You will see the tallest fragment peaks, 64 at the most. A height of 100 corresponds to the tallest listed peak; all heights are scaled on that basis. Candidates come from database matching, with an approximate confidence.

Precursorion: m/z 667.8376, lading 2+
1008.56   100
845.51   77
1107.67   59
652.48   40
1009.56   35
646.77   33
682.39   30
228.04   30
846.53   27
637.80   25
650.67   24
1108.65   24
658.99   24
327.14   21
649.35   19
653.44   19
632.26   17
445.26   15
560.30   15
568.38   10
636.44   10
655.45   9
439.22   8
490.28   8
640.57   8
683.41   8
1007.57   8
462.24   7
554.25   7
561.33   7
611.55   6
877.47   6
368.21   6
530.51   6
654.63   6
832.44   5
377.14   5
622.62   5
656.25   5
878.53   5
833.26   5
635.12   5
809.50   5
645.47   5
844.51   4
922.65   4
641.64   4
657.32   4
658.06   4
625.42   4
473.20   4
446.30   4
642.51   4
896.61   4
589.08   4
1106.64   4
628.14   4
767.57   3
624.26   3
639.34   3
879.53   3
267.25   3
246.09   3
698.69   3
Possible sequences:
- INVYYNEATGGK[Label:13C(6)] - 0.99
Mass error: -0.2 ppm
Matched intensity: 55%
Bond coverage: 9 of 11
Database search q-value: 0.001
Protein match: Tubulin beta-4B chain (TUBB4B, P68371)
Position in protein: 47-58
Precursor neutral mass: 1333.661 Da
Order taken from the database: G10-K12
What each peak is:
1008.56	y9
845.51	y8
1107.67	y10
1009.56	y9 iso1
682.39	y7
846.53	y8 iso1
1108.65	y10 iso1
658.99	precursor-H2O++
327.14	b3
568.38	y6
636.44	b5-NH3
439.22	y5
490.28	b4
683.41	y7 iso1
462.24	a4
611.55	y11++
368.21	y4
625.42	a5
473.20	b4-NH3
896.61	b7
767.57	b6
267.25	y3

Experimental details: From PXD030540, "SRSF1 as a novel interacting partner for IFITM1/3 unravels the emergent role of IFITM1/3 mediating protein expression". The sample analysed here came from Homo sapiens. Protease for the digest: trypsin. The mass spectrometer used was LTQ Orbitrap Elite, with CID as the fragmentation method. Expect fragment mass errors of up to 0.5 m/z.